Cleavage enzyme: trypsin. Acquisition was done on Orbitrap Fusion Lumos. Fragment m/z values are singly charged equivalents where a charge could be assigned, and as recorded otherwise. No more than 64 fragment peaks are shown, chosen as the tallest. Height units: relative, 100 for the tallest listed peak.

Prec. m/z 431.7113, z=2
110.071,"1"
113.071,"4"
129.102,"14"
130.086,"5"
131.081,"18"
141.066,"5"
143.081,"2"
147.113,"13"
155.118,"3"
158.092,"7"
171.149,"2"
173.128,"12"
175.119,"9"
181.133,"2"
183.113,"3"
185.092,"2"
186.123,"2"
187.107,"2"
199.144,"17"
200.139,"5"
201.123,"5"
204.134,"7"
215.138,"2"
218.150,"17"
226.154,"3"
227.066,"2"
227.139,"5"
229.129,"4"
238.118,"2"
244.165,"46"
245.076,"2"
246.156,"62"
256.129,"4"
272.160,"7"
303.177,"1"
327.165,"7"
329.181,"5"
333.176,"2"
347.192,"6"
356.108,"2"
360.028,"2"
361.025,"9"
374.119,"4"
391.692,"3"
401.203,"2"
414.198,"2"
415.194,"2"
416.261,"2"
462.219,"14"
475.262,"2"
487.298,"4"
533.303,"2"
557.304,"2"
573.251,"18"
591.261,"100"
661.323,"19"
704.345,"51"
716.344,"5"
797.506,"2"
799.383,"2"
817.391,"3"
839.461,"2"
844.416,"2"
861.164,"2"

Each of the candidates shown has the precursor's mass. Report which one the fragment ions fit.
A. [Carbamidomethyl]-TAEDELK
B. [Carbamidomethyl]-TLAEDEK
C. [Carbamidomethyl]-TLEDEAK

It's C: [Carbamidomethyl]-TLEDEAK.

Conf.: high
Labelled peaks: y1 = 147.113 | y2 = 218.150 | y3 = 347.192 | y4 = 462.219 | y5 = 591.261 | y6 = 704.345 | b2 = 272.160 | b3 = 401.203 | y1-H2O = 129.102 | y1-NH3 = 130.086 | y2-H2O = 200.139 | y2-NH3 = 201.123 | y3-H2O = 329.181 | y5-H2O = 573.251 | a1 = 131.081 | a2 = 244.165 | int ED-H2O = 227.066 | int ED = 245.076 | int EDE-H2O = 356.108 | int EDE = 374.119